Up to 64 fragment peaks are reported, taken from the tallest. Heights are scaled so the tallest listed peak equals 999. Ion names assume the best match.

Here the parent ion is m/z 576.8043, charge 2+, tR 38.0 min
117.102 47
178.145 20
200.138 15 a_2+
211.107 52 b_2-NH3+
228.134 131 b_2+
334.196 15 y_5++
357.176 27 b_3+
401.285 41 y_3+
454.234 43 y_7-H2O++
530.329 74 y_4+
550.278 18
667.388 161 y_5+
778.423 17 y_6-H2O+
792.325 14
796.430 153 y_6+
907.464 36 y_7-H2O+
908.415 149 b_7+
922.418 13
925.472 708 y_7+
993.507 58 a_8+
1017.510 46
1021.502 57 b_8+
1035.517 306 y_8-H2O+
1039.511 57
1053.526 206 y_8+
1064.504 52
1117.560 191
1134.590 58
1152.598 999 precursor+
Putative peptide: VQEEHERIL - 99%
Modifications: none
Precursor mass error: +0.5 ppm
Protein's organism: Homo sapiens
Precursor neutral mass: 1151.594 Da

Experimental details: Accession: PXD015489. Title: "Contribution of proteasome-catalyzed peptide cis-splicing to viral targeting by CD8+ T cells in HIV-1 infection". This sample is of Homo sapiens origin. Sample details: strain: CD4.221 HLA-C*03:03 transfectant; material: B cell line cells; treatment: HIV-1 NL4-3 infection; extract: HLA class I-bound peptides (W6/32 immunoprecipitation). Was there a digestion step? No, the peptides were measured without protease treatment. Acquisition instrument: Orbitrap Fusion Lumos.